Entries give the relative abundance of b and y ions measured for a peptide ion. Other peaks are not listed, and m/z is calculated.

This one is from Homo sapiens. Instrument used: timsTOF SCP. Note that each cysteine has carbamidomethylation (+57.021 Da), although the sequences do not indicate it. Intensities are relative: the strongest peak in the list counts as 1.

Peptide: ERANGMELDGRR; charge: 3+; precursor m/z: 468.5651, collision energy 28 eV
1. [286.151, 0.262] "b_2"
2. [308.680, 0.576] "y_5^2"
3. [373.201, 0.622] "y_6^2"
4. [388.242, 0.512] "y_3"
5. [451.213, 0.535] "b_8^2"
6. [467.232, 0.593] "y_8^2"
7. [471.231, 0.384] "b_4"
8. [503.268, 0.483] "y_4"
9. [524.254, 0.674] "y_9^2"
10. [528.253, 1.000] "b_5"
11. [537.238, 0.442] "b_10^2"
12. [559.772, 0.704] "y_10^2"
13. [615.288, 0.395] "b_11^2"
14. [659.293, 0.052] "b_6"
15. [788.336, 0.297] "b_7"
16. [1016.447, 0.413] "b_9"

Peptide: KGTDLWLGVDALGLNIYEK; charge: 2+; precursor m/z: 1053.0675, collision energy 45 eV
1. [402.198, 0.923] "b_4"
2. [439.219, 0.750] "y_3"
3. [515.282, 1.000] "b_5"
4. [701.362, 0.914] "b_6"
5. [779.430, 0.711] "y_6"
6. [814.446, 0.683] "b_7"
7. [970.536, 0.481] "b_9"
8. [1269.684, 0.375] "b_12"

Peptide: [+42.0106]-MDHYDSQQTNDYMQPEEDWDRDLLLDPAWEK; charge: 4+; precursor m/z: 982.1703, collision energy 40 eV
1. [460.166, 1.000] "b_7^2"
2. [574.719, 0.479] "b_9^2"
3. [589.208, 0.339] "b_4"
4. [630.325, 0.257] "y_5"
5. [745.352, 0.573] "y_6"
6. [770.786, 0.491] "b_12^2"
7. [791.266, 0.479] "b_6"
8. [836.306, 0.515] "b_13^2"
9. [858.436, 0.333] "y_7"
10. [919.325, 0.333] "b_7"
11. [950.957, 0.678] "y_15^2"
12. [971.520, 0.339] "y_8"
13. [1047.384, 0.421] "b_8"
14. [1064.005, 0.497] "y_17^2"
15. [1084.604, 0.918] "y_9"
16. [1193.555, 0.631] "y_19^2"
17. [1389.621, 0.643] "y_22^2"

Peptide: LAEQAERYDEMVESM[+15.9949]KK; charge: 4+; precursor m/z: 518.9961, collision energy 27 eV
1. [369.197, 0.665] "y_6^2"
2. [434.717, 0.543] "y_7^2"
3. [442.230, 0.364] "b_4"
4. [509.275, 0.410] "y_4"
5. [513.267, 0.277] "b_5"
6. [603.275, 0.486] "b_10^2"
7. [638.318, 0.774] "y_5"
8. [737.386, 0.410] "y_6"
9. [816.374, 1.000] "y_13^2"
10. [826.367, 0.503] "b_14^2"
11. [880.403, 0.659] "y_14^2"

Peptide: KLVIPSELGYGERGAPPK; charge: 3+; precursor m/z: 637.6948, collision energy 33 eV
1. [319.715, 0.074] "b_6^2"
2. [637.330, 0.620] "y_12^2"
3. [680.846, 0.620] "y_13^2"
4. [729.373, 1.000] "y_14^2"
5. [750.414, 0.488] "b_14^2"
6. [767.466, 0.703] "b_7"
7. [785.915, 0.165] "y_15^2"
8. [785.933, 0.744] "b_15^2"
9. [835.449, 0.488] "y_16^2"
10. [880.550, 0.727] "b_8"
11. [891.991, 0.834] "y_17^2"
12. [1144.611, 0.397] "y_11"

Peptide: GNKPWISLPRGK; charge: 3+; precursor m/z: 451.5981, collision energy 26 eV
1. [229.148, 0.827] "y_4^2"
2. [397.219, 0.341] "b_4"
3. [457.288, 1.000] "y_4"
4. [527.314, 0.520] "y_9^2"
5. [570.372, 0.905] "y_5"
6. [583.299, 0.229] "b_5"
7. [657.404, 0.625] "y_6"
8. [770.488, 0.397] "y_7"
9. [783.415, 0.235] "b_7"

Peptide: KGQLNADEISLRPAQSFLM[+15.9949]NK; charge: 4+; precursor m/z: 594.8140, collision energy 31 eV
1. [261.156, 0.810] "y_2"
2. [314.182, 1.000] "b_3"
3. [427.266, 0.551] "b_4"
4. [521.275, 0.329] "y_4"
5. [541.309, 0.468] "b_5"
6. [612.346, 0.424] "b_6"
7. [660.858, 0.829] "y_11^2"
8. [663.362, 0.177] "b_12^2"
9. [704.374, 0.785] "y_12^2"
10. [727.373, 0.626] "b_7"
11. [747.407, 0.551] "b_14^2"
12. [755.376, 0.430] "y_6"
13. [760.916, 0.481] "y_13^2"
14. [825.438, 0.626] "y_14^2"
15. [856.416, 0.772] "b_8"
16. [882.951, 0.696] "y_15^2"
17. [969.500, 0.215] "b_9"

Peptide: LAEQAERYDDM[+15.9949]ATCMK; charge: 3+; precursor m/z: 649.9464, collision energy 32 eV
1. [185.128, 0.055] "b_2"
2. [278.153, 0.555] "y_2"
3. [314.171, 0.683] "b_3"
4. [399.709, 0.652] "b_7^2"
5. [442.230, 0.634] "b_4"
6. [481.241, 0.762] "b_8^2"
7. [513.267, 0.372] "b_5"
8. [538.754, 0.884] "b_9^2"
9. [596.267, 0.537] "b_10^2"
10. [653.765, 0.671] "y_10^2"
11. [718.286, 1.000] "y_11^2"
12. [753.805, 0.915] "y_12^2"
13. [817.834, 0.896] "y_13^2"
14. [872.331, 0.402] "y_7"
15. [882.355, 0.482] "y_14^2"
16. [917.874, 0.799] "y_15^2"
17. [961.474, 0.323] "b_8"
18. [1191.528, 0.476] "b_10"

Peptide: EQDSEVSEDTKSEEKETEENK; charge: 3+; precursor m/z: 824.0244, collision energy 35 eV
1. [589.210, 1.000] "b_5"
2. [675.823, 0.569] "y_11^2"
3. [749.331, 0.408] "y_6"
4. [775.310, 0.777] "b_7"
5. [783.860, 0.769] "y_13^2"
6. [891.897, 0.615] "y_15^2"
7. [941.432, 0.631] "y_16^2"
8. [1005.953, 0.808] "y_17^2"
9. [1105.459, 0.231] "b_19^2"
10. [1106.982, 0.461] "y_19^2"

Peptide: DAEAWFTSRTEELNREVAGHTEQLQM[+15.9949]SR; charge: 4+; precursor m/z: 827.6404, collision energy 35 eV
1. [387.151, 0.869] "b_4"
2. [504.743, 0.702] "y_8^2"
3. [537.245, 0.728] "y_4"
4. [650.329, 0.290] "y_5"
5. [778.388, 0.956] "y_6"
6. [829.407, 1.000] "y_14^2"
7. [907.430, 1.000] "y_7"
8. [1082.009, 0.877] "b_19^2"

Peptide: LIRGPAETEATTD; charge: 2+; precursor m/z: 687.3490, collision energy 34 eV
1. [235.092, 0.904] "y_2"
2. [336.140, 1.000] "y_3"
3. [383.277, 0.625] "b_3"
4. [407.177, 0.662] "y_4"
5. [440.298, 0.787] "b_4"
6. [536.220, 0.375] "y_5"
7. [537.351, 0.522] "b_5"
8. [608.388, 0.684] "b_6"
9. [637.268, 0.912] "y_6"
10. [737.430, 0.824] "b_7"
11. [766.310, 0.618] "y_7"
12. [838.478, 0.860] "b_8"
13. [967.521, 0.515] "b_9"
14. [991.421, 0.147] "y_10"
15. [1038.558, 0.926] "b_10"
16. [1139.605, 0.581] "b_11"
17. [1147.523, 0.235] "y_11"